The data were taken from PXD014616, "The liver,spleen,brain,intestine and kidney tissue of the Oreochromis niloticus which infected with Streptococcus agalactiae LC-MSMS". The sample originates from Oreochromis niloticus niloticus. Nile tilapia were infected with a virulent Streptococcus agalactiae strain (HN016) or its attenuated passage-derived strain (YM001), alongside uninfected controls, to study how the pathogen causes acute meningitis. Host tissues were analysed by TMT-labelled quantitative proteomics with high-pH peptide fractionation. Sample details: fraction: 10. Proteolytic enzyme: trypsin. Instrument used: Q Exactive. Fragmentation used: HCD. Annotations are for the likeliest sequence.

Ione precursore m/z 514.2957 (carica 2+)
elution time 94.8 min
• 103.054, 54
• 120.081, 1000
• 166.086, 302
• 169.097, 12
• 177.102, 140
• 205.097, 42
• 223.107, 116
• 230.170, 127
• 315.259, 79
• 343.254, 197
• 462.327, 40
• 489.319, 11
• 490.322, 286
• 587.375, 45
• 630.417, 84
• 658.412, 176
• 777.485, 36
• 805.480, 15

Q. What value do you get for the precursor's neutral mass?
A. 1026.577 Da, calculated as (m/z − 1.00728) × 2.

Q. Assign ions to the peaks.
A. 166.086 is y1 +F | 223.107 is y2 +G | 343.254 is b1 +[TMT6plex]-L | 490.322 is b2 +F | 587.375 is b3 +P | 658.412 is b4 +A | 805.480 is b5 +F | 205.097 is y2-H2O | 315.259 is a1 | 462.327 is a2 | 630.417 is a4 | 777.485 is a5 | 169.097 is int PA | 120.081 is imm. F | 230.170 is whole tag

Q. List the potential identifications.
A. [TMT6plex]-LFPAFGF (0.99)

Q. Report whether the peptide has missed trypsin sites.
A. No.

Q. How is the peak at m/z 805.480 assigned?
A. m/z: 805.480 | Ion: b5 | Description: the first 5 residues (LFPAF), charge 1+

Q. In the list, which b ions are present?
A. b1, b2, b3, b4 and b5.

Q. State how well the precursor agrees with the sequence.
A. The theoretical value, m/z 514.2943, yields a relative error of +2.6 ppm.